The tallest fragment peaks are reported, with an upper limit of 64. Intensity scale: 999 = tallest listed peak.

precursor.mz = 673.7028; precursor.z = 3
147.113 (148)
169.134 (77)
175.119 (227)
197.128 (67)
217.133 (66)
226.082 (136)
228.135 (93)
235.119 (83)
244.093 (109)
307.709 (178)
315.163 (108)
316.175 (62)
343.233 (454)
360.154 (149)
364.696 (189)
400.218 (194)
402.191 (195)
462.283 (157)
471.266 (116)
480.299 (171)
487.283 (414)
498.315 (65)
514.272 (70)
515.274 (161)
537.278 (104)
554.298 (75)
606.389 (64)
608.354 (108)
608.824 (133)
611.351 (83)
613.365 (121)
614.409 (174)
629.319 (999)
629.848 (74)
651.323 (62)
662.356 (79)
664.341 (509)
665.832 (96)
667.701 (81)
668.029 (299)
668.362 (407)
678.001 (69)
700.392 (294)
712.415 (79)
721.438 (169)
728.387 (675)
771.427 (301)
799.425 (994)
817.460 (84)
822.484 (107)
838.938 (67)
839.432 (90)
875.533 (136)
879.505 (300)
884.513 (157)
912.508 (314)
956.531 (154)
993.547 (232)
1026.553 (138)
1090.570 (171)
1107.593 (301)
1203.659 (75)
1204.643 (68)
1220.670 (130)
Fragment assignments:
  147.113 y1 +K
  343.233 y3 +PV
  480.299 y4 +H
  608.354 y5 +Q
  721.438 y6 +L
  822.484 y7 +T
  879.505 y8 +G
  993.547 y9 +N
  1107.593 y10 +N
  554.298 y10 2+
  1220.670 y11 +L
  402.191 b3 +RNM
  515.274 b4 +I
  629.319 b5 +N
  315.163 b5 2+
  728.387 b6 +V
  364.696 b6 2+
  799.425 b7 +A
  400.218 b7 2+
  912.508 b8 +L
  1026.553 b9 +N
  838.938 b15 2+
  462.283 y4-H2O
  1090.570 y10-NH3
  1203.659 y11-NH3
  487.283 a4
  700.392 a6
  771.427 a7
  884.513 a8
  667.701 p-H2O 3+
  668.029 p-NH3 3+
  169.134 int PV-CO
  197.128 int PV
  228.135 int IN
  235.119 int HP
  668.362 p-NH3 3+ iso1
  839.432 b15 2+ iso1
Candidates, best first:
  RNMINVALNNGTLQHPVK (firm)
Monoisotopic mass: 2018.0844 Da
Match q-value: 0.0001
Measured neutral mass: 2018.087 Da
Order not fixed by the main ion series: R1-M3, P16-V17

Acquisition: The enzyme used for digestion was trypsin. Fragment ions were generated by HCD.